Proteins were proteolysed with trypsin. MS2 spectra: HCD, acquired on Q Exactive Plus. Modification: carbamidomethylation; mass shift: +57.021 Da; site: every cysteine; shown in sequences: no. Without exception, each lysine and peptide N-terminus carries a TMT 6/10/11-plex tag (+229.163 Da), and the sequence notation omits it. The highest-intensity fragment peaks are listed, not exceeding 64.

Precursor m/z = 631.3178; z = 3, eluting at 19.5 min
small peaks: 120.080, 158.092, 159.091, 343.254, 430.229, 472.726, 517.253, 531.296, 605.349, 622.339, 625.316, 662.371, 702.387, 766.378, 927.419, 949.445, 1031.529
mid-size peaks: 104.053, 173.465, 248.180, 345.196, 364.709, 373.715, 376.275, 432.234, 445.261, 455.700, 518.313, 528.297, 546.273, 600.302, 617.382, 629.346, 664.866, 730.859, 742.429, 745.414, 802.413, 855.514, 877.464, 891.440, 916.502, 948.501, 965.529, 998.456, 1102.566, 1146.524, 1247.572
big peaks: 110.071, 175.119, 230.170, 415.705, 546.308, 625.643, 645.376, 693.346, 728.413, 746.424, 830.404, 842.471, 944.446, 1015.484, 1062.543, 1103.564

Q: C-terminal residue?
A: Arginine, symbol R.

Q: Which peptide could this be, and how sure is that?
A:
1. TGGTVTMANHFNAWR (very strong)

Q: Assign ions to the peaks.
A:
| m/z | ion |
|---|---|
| 104.053 | M immonium |
| 110.071 | H immonium |
| 120.080 | F immonium |
| 158.092 | y1-NH3 |
| 159.091 | W immonium |
| 175.119 | y1 |
| 230.170 | cleaved tag |
| 415.705 | y6++ |
| 432.234 | y3 |
| 445.261 | b3 |
| 472.726 | y7++ |
| 518.313 | a4 |
| 528.297 | b4-H2O |
| 546.273 | y4 |
| 546.308 | b4 |
| 600.302 | b10++ |
| 617.382 | a5 |
| 625.316 | prec-H2O+++ |
| 625.643 | prec-NH3+++ |
| 645.376 | b5 |
| 693.346 | y5 |
| 728.413 | b6-H2O |
| 730.859 | b12++ |
| 746.424 | b6 |
| 766.378 | b13++ |
| 830.404 | y6 |
| 877.464 | b7 |
| 927.419 | y7-NH3 |
| 944.446 | y7 |
| 948.501 | b8 |
| 998.456 | y8-NH3 |
| 1015.484 | y8 |
| 1062.543 | b9 |
| 1146.524 | y9 |
| 1247.572 | y10 |

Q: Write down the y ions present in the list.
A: y1, y3, y4, y5, y6, y7, y8, y9 and y10.